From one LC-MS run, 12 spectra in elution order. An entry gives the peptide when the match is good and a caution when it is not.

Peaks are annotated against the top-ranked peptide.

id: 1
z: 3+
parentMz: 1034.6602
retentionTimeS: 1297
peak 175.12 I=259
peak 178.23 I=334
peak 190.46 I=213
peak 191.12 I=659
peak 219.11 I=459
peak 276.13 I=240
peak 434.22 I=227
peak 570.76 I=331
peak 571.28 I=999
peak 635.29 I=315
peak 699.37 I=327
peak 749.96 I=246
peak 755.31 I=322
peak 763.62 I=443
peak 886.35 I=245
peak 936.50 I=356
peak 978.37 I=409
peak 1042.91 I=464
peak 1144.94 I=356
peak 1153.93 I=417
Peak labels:
* 175.12 = y1
* 434.22 = y3
* 571.28 = y4
* 699.37 = y5
* 570.76 = y9 2+
* 635.29 = y10 2+
* 886.35 = y14 2+
* 219.11 = b2
* 276.13 = b3
* 755.31 = y12-H2O 2+
* 978.37 = y16-H3PO4 2+
* 1042.91 = y17-H3PO4 2+
* 191.12 = a2
Suggested sequence: AFGES(+79.97)S(+79.97)T(+79.97)ES(+79.97)DEDEEEGC(+57.02)SHKHC(+57.02)VR
Confidence in the match: 80%
Other contenders: none

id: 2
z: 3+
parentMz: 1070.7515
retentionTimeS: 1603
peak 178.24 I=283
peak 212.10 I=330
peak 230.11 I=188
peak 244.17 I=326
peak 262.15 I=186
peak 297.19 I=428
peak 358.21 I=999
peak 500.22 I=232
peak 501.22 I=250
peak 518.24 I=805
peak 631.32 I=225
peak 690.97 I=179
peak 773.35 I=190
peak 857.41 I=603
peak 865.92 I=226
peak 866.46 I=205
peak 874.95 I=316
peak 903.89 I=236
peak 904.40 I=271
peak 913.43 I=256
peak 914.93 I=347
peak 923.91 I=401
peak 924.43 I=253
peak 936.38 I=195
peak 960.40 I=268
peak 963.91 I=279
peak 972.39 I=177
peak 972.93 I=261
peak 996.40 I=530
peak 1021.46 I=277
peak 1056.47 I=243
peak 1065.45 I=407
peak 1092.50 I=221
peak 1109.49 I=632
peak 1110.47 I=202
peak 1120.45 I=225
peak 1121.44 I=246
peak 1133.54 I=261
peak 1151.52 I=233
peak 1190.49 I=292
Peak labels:
* 358.21 = y3
* 518.24 = y4
* 631.32 = y5
* 857.41 = y7
* 996.40 = b10
* 1109.49 = b11
* 501.22 = y4-NH3
* 1190.49 = y10-H3PO4
Suggested sequence: TPDGGHSSQEIKSETSS(+79.97)NPS(+79.97)S(+79.97)PEIC(+57.02)PNK
Confidence in the match: 25%
Other contenders: TPDGGHSSQEIKSETS(+79.97)SNPS(+79.97)S(+79.97)PEIC(+57.02)PNK (confidence 20%); TPDGGHSSQEIKS(+79.97)ETSSNPS(+79.97)S(+79.97)PEIC(+57.02)PNK (confidence 15%); TPDGGHSSQEIKSET(+79.97)SSNPS(+79.97)S(+79.97)PEIC(+57.02)PNK (confidence 10%)
The site of the modification is ambiguous.

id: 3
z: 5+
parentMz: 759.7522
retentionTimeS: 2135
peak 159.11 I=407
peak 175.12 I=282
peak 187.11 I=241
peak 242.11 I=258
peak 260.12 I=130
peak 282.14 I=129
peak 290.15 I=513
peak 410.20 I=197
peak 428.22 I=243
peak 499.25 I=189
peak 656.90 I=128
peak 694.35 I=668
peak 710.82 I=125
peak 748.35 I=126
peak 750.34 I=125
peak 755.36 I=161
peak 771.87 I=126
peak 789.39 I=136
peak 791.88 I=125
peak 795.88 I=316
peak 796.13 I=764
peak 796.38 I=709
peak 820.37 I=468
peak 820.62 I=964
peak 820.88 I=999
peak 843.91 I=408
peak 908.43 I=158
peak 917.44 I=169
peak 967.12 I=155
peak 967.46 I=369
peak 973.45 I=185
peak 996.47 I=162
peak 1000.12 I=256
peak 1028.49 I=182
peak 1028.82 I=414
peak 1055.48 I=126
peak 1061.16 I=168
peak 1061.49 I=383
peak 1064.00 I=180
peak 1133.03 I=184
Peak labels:
* 175.12 = y1
* 290.15 = y2
* 1061.49 = y10
* 694.35 = y13 2+
* 843.91 = y16 2+
* 908.43 = y17 2+
* 187.11 = b2
* 1064.00 = y20-H2O 2+
* 1133.03 = y21-NH3 2+
* 428.22 = b5-H2O
* 499.25 = b6-H2O
* 159.11 = a2
* 242.11 = int PSG
* 260.12 = int TSA
* 282.14 = int PPS
Suggested sequence: SVTSAAPPSPAT(+79.97)THQHSLEEPSN(+0.98)GIRESAPSGKDDR
Confidence in the match: 60%
Other contenders: none

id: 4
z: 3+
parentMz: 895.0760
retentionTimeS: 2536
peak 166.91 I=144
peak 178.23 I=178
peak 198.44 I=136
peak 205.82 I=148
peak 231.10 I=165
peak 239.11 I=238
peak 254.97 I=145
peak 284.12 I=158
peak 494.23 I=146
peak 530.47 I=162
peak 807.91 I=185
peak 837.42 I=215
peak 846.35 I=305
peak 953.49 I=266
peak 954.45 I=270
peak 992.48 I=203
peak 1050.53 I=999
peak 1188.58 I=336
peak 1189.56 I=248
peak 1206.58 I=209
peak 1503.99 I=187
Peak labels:
* 953.49 = y9
* 1050.53 = y10
* 239.11 = b2
* 954.45 = b9
* 1206.58 = y12-H3PO4
* 992.48 = b20-H3PO4 2+
* 231.10 = int TE
Suggested sequence: HTEDTISVASSLHSS(+79.97)PPASPQNSPR via the M+1 peak
Confidence in the match: 80%
Other contenders: HTEDTISVASSLHS(+79.97)SPPASPQNSPR via the M+1 peak (confidence 5%)
The site of the modification is ambiguous.

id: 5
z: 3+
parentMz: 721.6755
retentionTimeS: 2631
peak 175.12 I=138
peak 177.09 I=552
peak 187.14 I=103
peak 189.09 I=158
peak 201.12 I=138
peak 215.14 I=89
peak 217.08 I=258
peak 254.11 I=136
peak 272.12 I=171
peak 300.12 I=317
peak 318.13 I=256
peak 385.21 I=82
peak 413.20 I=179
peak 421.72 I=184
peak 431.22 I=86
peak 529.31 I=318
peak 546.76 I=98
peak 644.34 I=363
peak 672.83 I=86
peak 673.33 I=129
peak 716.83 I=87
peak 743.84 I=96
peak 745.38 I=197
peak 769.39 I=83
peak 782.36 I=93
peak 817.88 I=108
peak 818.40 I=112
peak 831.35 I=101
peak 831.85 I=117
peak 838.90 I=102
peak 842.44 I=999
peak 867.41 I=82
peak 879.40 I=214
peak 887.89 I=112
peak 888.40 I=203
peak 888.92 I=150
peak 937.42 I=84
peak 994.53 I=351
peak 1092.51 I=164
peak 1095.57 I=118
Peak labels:
* 177.09 = y2
* 888.92 = y17 2+
* 189.09 = b2
* 831.35 = b16 2+
* 887.89 = b17 2+
* 937.42 = b18 2+
* 842.44 = y8-H2O
* 272.12 = b3-H2O
* 879.40 = b10-H3PO4
* 782.36 = b16-H3PO4 2+
* 838.90 = b17-H3PO4 2+
* 831.85 = b16 2+ isotope
Suggested sequence: TSTPTGHGAS(+79.97)PTKQDDLVISA
Confidence in the match: 75%
Other contenders: TST(+79.97)PTGHGASPTKQDDLVISA (confidence 5%)
The site of the modification is ambiguous.

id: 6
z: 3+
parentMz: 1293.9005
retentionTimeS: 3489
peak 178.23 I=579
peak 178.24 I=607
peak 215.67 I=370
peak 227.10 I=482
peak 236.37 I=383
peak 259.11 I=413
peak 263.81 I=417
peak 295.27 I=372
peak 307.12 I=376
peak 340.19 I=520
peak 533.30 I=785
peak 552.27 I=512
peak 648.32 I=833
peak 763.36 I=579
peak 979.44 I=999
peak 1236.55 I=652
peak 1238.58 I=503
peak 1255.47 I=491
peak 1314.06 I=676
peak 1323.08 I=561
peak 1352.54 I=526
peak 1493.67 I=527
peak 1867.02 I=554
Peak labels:
* 533.30 = y5
* 648.32 = y6
* 763.36 = y7
* 979.44 = y9
* 1236.55 = y11
* 1323.08 = y25 2+
* 259.11 = b3
* 227.10 = int PE
* 340.19 = int PEL
Suggested sequence: SNGPTPELLASS(+79.97)PPDNKSPDEATAADQESEDDLSASR via the M+1 peak
Confidence in the match: 35%
Other contenders: SNGPT(+79.97)PELLASSPPDNKSPDEATAADQESEDDLSASR via the M+1 peak (confidence 10%); SNGPTPELLAS(+79.97)SPPDNKSPDEATAADQESEDDLSASR via the M+1 peak (confidence 5%); SNGPTPELLASSPPDNKS(+79.97)PDEATAADQESEDDLSASR via the M+1 peak (confidence 5%)
The site of the modification is ambiguous.

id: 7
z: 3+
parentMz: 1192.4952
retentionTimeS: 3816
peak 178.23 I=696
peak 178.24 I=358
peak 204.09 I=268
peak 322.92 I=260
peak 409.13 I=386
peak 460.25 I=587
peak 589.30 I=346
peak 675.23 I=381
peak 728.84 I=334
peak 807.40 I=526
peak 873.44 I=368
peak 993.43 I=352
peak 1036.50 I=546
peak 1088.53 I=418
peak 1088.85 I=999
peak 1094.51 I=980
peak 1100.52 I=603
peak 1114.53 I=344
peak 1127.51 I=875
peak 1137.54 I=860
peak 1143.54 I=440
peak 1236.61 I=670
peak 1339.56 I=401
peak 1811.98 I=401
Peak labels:
* 460.25 = y5
* 589.30 = y6
* 873.44 = y9
* 1036.50 = y10
* 1137.54 = y11
* 1236.61 = y12
* 675.23 = b6
* 1127.51 = y21-H3PO4 2+
Suggested sequence: YSGHDDLIRS(+79.97)DVS(+79.97)DIS(+79.97)THTVTYGNIEGNAAK
Confidence in the match: 25%
Other contenders: YSGHDDLIRS(+79.97)DVS(+79.97)DIST(+79.97)HTVTYGNIEGNAAK (confidence 15%); YSGHDDLIRSDVS(+79.97)DIS(+79.97)T(+79.97)HTVTYGNIEGNAAK (confidence 15%); YSGHDDLIRS(+79.97)DVSDIS(+79.97)T(+79.97)HTVTYGNIEGNAAK (confidence 15%)
The site of the modification is ambiguous.

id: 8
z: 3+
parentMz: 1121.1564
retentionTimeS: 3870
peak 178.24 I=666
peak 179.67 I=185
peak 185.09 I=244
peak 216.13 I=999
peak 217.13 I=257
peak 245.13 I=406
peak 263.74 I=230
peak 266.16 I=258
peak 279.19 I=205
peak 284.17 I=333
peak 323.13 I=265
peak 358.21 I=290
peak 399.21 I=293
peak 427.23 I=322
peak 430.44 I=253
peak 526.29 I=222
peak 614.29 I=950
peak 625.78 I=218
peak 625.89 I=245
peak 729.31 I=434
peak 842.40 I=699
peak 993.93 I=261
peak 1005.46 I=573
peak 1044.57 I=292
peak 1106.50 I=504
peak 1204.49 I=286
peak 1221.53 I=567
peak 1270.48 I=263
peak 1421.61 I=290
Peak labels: no assignments
Suggested sequence: no peptide assigned

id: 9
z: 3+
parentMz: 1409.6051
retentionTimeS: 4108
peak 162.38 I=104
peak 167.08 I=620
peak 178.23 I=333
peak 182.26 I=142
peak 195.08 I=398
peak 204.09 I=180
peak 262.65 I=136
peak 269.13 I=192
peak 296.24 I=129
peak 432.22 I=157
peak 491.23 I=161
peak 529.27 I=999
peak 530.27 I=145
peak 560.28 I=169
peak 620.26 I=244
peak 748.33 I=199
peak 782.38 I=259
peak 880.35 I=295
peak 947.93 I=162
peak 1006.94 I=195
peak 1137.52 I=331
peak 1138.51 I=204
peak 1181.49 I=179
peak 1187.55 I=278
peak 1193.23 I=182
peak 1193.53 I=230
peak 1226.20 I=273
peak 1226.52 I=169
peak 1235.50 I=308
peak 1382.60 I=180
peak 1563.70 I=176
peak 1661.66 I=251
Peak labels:
* 432.22 = y3
* 529.27 = y4
* 880.35 = y7
* 1235.50 = y10
* 1181.49 = y20 2+
* 782.38 = y7-H3PO4
* 1137.52 = y10-H3PO4
* 1563.70 = y14-H3PO4
* 269.13 = b3-H2O
Suggested sequence: ASQPS(+79.97)PPAQEAGYSTLAQSYTPDHPSELPEEPSS(+79.97)PQER via the M+1 peak
Confidence in the match: 15%
Other contenders: ASQPSPPAQEAGYSTLAQSYT(+79.97)PDHPSELPEEPSS(+79.97)PQER via the M+1 peak (confidence 10%); AS(+79.97)QPSPPAQEAGYSTLAQSYTPDHPSELPEEPSS(+79.97)PQER via the M+1 peak (confidence 5%)
The site of the modification is ambiguous.

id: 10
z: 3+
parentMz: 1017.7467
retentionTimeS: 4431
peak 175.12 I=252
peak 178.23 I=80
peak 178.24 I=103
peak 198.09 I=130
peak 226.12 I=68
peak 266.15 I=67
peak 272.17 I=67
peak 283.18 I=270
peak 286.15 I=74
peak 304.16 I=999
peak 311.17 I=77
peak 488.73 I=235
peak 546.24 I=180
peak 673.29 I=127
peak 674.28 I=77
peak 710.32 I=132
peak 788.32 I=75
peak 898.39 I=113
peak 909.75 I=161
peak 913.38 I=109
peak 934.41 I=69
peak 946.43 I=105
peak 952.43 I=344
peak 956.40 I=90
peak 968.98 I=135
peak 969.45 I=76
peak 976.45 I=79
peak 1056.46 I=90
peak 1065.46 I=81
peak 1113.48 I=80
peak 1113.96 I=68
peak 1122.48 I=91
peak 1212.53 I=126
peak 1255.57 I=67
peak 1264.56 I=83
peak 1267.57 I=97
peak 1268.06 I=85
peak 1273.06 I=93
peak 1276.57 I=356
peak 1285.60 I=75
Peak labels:
* 175.12 = y1
* 304.16 = y2
* 976.45 = y8
* 488.73 = y8 2+
* 546.24 = y9 2+
* 710.32 = b7
* 286.15 = y2-H2O
* 198.09 = b3-H3PO4
* 311.17 = b4-H3PO4
* 1122.48 = b11-H3PO4
Suggested sequence: AGS(+79.97)ISTLDS(+79.97)LDFARYSDDGNRETDER via the M+1 peak
Confidence in the match: 25%
Other contenders: AGS(+79.97)IS(+79.97)TLDSLDFARYSDDGNRETDER via the M+1 peak (confidence 10%); AGSIS(+79.97)TLDS(+79.97)LDFARYSDDGNRETDER via the M+1 peak (confidence 10%); AGS(+79.97)ISTLDSLDFARY(+79.97)SDDGNRETDER via the M+1 peak (confidence 10%)
The site of the modification is ambiguous.

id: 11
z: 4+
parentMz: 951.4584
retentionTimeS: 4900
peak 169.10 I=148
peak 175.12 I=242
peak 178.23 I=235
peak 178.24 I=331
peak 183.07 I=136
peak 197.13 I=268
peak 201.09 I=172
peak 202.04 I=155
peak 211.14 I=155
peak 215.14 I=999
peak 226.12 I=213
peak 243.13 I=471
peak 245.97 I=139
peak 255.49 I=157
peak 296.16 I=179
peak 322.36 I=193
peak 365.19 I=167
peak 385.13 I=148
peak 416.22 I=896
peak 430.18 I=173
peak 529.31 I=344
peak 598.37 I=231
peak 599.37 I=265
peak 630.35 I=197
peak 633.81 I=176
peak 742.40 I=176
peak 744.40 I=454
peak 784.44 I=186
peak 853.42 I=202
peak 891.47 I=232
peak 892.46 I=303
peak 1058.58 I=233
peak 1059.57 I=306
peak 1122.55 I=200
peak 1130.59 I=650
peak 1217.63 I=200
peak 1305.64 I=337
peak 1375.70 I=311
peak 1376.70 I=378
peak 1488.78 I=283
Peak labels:
* 175.12 = y1
* 416.22 = y4
* 529.31 = y5
* 630.35 = y6
* 744.40 = y7
* 891.47 = y8
* 1130.59 = y11
* 1217.63 = y12
* 1375.70 = y14
* 1488.78 = y15
* 243.13 = b2
* 296.16 = b3-H2O
* 215.14 = a2
* 169.10 = int PA
* 211.14 = int PL
* 226.12 = int PQ
* 1376.70 = y14 isotope
Suggested sequence: ELASPLALTPRAS(+79.97)PQHS(+79.97)PHYLASSPAAFNTLPSGR via the M+1 peak
Confidence in the match: 20%
Other contenders: ELAS(+79.97)PLALTPRASPQHS(+79.97)PHYLASSPAAFNTLPSGR via the M+1 peak (confidence 15%); ELASPLALT(+79.97)PRASPQHS(+79.97)PHYLASSPAAFNTLPSGR via the M+1 peak (confidence 15%); ELAS(+79.97)PLALTPRAS(+79.97)PQHSPHYLASSPAAFNTLPSGR via the M+1 peak (confidence 10%)
The site of the modification is ambiguous.

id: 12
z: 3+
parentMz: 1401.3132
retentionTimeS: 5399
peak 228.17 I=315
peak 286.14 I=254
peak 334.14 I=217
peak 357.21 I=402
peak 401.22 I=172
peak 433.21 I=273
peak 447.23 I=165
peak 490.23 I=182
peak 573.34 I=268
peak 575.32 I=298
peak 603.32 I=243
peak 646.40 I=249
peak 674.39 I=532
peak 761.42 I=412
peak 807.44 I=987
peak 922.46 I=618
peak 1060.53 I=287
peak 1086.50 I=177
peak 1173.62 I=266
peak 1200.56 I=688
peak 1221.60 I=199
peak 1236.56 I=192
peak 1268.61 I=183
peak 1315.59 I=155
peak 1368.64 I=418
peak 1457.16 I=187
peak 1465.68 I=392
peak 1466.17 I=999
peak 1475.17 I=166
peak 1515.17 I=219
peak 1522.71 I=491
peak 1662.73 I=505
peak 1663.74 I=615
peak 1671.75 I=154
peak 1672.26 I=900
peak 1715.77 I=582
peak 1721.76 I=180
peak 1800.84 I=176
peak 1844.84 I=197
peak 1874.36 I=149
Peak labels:
* 573.34 = y5
* 807.44 = y7
* 922.46 = y8
* 1200.56 = y10
* 1315.59 = y11
* 1662.73 = y14
* 228.17 = b2
* 357.21 = b3
* 674.39 = b6
* 761.42 = b7
* 1060.53 = b10
* 1173.62 = b11
* 1844.84 = y16-H2O
* 1466.17 = y27-H3PO4 2+
* 1522.71 = y28-H3PO4 2+
* 1672.26 = y31-H3PO4 2+
* 1715.77 = y32-H3PO4 2+
* 1800.84 = y34-H3PO4 2+
* 1874.36 = y35-H3PO4 2+
* 1221.60 = b24-H3PO4 2+
* 646.40 = a6
* 1368.64 = precursor-H3PO4 3+
* 334.14 = int EFG
* 447.23 = int EFGI
* 1663.74 = y14 isotope
Suggested sequence: VKEFGISPSDIPFSQ(+0.98)GGGS(+79.97)RPDLSPSYDYDDFSPSITR
Confidence in the match: 90%
Other contenders: none

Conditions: Material from Mus musculus was analysed. Digestion: trypsin. Instrument: Orbitrap Fusion Lumos, HCD.